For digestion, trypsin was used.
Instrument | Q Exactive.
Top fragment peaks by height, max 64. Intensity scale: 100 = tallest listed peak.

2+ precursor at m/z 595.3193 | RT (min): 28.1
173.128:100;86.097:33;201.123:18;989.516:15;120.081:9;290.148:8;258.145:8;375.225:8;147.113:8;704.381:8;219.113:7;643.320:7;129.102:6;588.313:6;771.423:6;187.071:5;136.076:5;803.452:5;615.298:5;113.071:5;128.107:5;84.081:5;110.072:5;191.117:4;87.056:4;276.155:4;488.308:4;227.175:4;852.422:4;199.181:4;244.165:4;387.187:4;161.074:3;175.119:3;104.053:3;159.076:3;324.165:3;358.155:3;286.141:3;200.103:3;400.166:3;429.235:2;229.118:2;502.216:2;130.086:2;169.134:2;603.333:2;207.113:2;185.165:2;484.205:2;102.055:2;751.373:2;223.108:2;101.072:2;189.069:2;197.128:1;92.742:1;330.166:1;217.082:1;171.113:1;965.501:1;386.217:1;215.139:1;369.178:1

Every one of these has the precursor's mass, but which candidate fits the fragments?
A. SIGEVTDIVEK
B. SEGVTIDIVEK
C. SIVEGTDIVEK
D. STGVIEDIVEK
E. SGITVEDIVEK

Option A, SIGEVTDIVEK.

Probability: 99%
Annotated peaks:
  147.113 y1
  276.155 y2
  375.225 y3
  488.308 y4
  603.333 y5
  704.381 y6
  803.452 y7
  989.516 y9
  201.123 b2
  258.145 b3
  387.187 b4
  129.102 y1-H2O
  130.086 y1-NH3
  369.178 b4-H2O
  173.128 a2
  159.076 int(GE-CO)
  171.113 int(IG)
  187.071 int(GE)
  217.082 int(TD)
  229.118 int(EV)
  286.141 int(GEV)
  330.166 int(EVT)
  429.235 int(VTDI)
  84.081 K-NH3 immonium
  86.097 L/I immonium
  102.055 E immonium